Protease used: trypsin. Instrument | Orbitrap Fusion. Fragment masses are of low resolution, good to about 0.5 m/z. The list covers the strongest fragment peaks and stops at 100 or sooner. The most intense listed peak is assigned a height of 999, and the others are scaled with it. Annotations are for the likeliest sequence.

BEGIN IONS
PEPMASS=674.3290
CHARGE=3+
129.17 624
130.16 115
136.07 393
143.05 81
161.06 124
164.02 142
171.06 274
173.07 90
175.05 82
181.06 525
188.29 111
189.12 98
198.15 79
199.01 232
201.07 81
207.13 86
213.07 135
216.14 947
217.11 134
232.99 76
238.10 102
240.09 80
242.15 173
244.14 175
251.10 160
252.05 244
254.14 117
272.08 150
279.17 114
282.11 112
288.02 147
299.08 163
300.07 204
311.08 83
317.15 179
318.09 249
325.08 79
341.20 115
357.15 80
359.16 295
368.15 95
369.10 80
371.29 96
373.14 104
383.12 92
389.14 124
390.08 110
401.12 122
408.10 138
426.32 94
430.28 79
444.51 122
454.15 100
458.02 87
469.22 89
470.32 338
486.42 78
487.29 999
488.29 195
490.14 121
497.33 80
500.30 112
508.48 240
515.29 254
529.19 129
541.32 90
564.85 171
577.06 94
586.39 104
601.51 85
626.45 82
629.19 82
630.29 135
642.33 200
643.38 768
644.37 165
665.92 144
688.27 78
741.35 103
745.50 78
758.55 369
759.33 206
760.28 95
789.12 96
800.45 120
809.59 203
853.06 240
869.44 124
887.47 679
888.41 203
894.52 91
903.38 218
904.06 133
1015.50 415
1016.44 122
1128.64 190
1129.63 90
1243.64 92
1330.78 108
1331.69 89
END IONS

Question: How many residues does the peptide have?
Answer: Length: 19 residues.

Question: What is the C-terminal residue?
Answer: K = lysine.

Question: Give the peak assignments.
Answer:
487.29  y_4
586.39  y_5
643.38  y_6
758.55  y_7
887.47  y_8
1015.50  y_9
508.48  y_9 2+
1128.64  y_10
564.85  y_10 2+
1243.64  y_11
1330.78  y_12
665.92  y_12 2+
809.59  y_15 2+
853.06  y_16 2+
903.38  y_17 2+
216.14  b_2
317.15  b_3
129.17  y_1-H2O
470.32  y_4-NH3
741.35  y_7-NH3
869.44  y_8-H2O
198.15  b_2-H2O
444.51  y_12 3+ or y_8 2+
488.29  y_4 isotope
644.37  y_6 isotope
888.41  y_8 isotope
1016.44  y_9 isotope
1129.63  y_10 isotope
1331.69  y_12 isotope

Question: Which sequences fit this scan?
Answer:
1. SQTSTADSDLKEDGVPSRK	near certain